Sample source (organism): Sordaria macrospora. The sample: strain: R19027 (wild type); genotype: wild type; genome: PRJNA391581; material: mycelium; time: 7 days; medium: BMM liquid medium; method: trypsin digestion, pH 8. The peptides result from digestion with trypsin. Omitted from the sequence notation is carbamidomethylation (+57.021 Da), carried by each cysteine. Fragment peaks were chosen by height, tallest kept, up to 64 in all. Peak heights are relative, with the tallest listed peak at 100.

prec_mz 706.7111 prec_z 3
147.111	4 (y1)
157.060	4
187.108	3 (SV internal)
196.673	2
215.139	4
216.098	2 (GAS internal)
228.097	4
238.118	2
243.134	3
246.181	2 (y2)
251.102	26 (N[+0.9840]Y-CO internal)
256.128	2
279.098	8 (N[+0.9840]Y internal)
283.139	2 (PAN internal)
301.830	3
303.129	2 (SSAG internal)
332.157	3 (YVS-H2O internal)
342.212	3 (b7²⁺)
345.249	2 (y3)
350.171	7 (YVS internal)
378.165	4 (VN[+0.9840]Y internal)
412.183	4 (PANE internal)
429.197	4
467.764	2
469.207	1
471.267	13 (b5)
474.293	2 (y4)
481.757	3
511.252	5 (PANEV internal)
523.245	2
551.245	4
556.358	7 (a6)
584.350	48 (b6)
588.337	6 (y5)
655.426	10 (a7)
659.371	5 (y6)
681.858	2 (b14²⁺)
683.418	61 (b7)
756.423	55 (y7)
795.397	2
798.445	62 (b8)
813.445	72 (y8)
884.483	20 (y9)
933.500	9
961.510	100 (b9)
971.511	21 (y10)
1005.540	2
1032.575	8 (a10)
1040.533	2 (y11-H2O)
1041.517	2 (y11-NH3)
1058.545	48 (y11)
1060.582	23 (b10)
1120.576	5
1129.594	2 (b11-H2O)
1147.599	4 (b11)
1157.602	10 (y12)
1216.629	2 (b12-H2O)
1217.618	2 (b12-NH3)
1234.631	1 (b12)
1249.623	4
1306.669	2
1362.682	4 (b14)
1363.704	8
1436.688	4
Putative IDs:
1) RGASVIVN[+0.9840]YVSSAGPANEVVK: 0.99
Modified residues: deamidation on N8 | Molecular formula: C92H152N26O31 | Calculated mass: 2117.1117 Da | Precursor error: -0.1 ppm | Observed mass: 2117.111 Da | Residues whose order the peaks leave open: R1-V5